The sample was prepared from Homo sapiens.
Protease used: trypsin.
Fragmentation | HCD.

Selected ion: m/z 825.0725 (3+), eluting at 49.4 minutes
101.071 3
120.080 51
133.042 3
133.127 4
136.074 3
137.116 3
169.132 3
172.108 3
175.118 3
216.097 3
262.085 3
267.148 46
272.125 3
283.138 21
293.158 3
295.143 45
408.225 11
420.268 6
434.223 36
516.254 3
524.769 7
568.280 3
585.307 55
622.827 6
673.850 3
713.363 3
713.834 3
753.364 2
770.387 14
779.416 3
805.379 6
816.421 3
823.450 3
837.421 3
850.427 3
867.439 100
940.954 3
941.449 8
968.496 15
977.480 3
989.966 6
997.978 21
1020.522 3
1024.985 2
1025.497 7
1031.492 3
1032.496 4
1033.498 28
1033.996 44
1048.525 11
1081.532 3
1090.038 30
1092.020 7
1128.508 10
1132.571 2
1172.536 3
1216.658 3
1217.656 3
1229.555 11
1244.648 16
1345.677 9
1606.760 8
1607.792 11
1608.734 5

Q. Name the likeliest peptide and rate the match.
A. FFLANNNRAPVTC(+57.02)TPGQPGQQR
Probability correct: 99%

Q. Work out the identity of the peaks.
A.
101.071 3 Q immonium
120.080 51 F immonium
133.042 3 C(cam) immonium
133.127 4 ?
136.074 3 ?
137.116 3 ?
169.132 3 ?
172.108 3 ?
175.118 3 y1
216.097 3 ?
262.085 3 internal TC(+57.02)
267.148 46 a2
272.125 3 ?
283.138 21 internal PGQ
293.158 3 y5²⁺
295.143 45 b2
408.225 11 b3
420.268 6 ?
434.223 36 y8²⁺
516.254 3 b9-NH3²⁺
524.769 7 b9²⁺
568.280 3 y5-NH3
585.307 55 y5
622.827 6 b11²⁺
673.850 3 ?
713.363 3 y6
713.834 3 ?
753.364 2 b13²⁺
770.387 14 y7
779.416 3 ?
805.379 6 ?
816.421 3 ?
823.450 3 ?
837.421 3 ?
850.427 3 ?
867.439 100 y8
940.954 3 y17²⁺
941.449 8 ?
968.496 15 y9
977.480 3 b8
989.966 6 ?
997.978 21 y18²⁺
1020.522 3 ?
1024.985 2 y19-NH3²⁺
1025.497 7 ?
1031.492 3 b9-NH3
1032.496 4 b9-NH3 13C
1033.498 28 y19²⁺
1033.996 44 y19²⁺ 13C
1048.525 11 b9
1081.532 3 y20-NH3²⁺
1090.038 30 y20²⁺
1092.020 7 ?
1128.508 10 y10
1132.571 2 ?
1172.536 3 ?
1216.658 3 a11
1217.656 3 a11 13C
1229.555 11 y11
1244.648 16 b11
1345.677 9 b12
1606.760 8 b14
1607.792 11 ?
1608.734 5 ?

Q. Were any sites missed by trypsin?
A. 1, after R8.